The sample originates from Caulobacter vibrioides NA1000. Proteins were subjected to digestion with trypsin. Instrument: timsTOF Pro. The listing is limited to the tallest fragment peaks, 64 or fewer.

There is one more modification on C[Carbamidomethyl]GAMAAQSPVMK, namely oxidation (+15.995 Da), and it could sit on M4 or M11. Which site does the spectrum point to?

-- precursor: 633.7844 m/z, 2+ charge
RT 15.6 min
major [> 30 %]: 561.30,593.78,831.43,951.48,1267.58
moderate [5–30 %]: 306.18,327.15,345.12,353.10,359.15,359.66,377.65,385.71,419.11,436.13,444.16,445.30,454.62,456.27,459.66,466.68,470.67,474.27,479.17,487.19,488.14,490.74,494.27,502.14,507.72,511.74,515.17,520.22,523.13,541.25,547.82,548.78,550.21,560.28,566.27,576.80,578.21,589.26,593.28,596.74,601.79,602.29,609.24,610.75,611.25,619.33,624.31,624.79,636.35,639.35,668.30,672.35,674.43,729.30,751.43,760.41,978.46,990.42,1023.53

Site = M4; peptide = C[Carbamidomethyl]GAM[Oxidation]AAQSPVMK. Ion evidence (b4 at 436.13, y5 at 561.30 and y8 at 831.43) fits M4, not M11.

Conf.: near certain, 99%
Annotated peaks: 561.30 y5, 831.43 y8, 436.13 b4, 978.46 y9, 624.79 precursor-H2O^2, 474.27 y4, 578.21 b6, 760.41 y7, 550.21 a6